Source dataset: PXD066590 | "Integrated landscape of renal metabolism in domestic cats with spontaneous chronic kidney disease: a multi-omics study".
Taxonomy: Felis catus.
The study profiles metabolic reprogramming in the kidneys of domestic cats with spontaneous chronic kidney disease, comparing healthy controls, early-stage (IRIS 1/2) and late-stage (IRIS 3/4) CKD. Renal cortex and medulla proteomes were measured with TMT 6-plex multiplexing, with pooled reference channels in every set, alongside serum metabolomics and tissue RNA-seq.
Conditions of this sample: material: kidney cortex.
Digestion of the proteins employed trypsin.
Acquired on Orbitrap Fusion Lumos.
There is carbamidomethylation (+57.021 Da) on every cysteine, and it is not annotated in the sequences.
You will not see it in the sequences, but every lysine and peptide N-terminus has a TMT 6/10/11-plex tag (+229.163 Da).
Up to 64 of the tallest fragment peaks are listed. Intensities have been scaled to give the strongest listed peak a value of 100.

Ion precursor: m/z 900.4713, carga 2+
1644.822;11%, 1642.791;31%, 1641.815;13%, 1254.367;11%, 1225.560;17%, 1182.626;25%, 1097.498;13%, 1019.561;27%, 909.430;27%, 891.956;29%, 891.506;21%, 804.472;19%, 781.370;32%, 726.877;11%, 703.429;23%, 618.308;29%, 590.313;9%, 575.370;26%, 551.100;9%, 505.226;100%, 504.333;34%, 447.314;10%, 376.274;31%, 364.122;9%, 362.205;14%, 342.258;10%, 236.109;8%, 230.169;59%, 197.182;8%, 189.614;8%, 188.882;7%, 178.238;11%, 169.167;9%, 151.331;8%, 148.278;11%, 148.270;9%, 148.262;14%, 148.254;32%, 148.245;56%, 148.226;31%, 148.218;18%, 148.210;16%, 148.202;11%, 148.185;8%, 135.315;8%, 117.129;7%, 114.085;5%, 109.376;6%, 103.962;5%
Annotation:
mz,ion
376.274,y1 +K
447.314,y2 +A
504.333,y3 +G
575.370,y4 +A
703.429,y5 +Q
804.472,y6 +T
891.506,y7 +S
1019.561,y8 +Q
1182.626,y9 +Y
505.226,b2 +CD
618.308,b3 +I
781.370,b4 +Y
909.430,b5 +Q
1097.498,b7 +ST
1225.560,b8 +Q
362.205,a1
590.313,a3
891.956,p-NH3++
230.169,whole tag
Top hit: CDIYQSTQAGAK (0.99)
Formula: C71[13C]8H128N18[15N]2O25S | Error: -0.5 ppm | Share of listed intensity explained: 58% | Cleavages seen: 10 of 11 | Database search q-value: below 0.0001 | Protein's organism: Felis catus